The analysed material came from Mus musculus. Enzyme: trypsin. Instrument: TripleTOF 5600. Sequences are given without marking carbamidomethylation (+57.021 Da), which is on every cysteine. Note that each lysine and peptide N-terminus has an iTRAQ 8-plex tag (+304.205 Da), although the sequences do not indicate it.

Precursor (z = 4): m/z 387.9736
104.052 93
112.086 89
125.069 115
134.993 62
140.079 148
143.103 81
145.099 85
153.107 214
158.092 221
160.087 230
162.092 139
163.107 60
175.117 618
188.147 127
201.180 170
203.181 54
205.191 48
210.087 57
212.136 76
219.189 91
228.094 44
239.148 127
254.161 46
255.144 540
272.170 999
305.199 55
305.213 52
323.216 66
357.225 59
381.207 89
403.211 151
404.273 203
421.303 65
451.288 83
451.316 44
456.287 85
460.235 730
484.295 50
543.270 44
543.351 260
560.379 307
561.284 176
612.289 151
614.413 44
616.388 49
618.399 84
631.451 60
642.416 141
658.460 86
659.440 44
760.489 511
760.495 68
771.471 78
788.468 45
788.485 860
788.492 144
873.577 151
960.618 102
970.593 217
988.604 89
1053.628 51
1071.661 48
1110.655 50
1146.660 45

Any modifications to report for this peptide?
The answer is no.

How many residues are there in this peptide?
Residue count: 11.

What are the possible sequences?
* VRVELSTGMPR | 99%

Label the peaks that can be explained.
mz,ion
175.117,y1
272.170,y2
403.211,y3
460.235,y4
561.284,y5
381.207,y7(2+)
404.273,b1
560.379,b2
659.440,b3
788.492,b4
451.288,b5(2+)
988.604,b6
1146.660,b8
158.092,y1-17
254.161,y2-18
255.144,y2-17
543.270,y5-18
543.351,b2-17
642.416,b3-17
771.471,b4-17
970.593,b6-18
1071.661,b7-18
631.451,a3
760.495,a4
104.052,M immonium
112.086,R-17 immonium
305.213,intact tag

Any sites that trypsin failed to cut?
1 (after R2).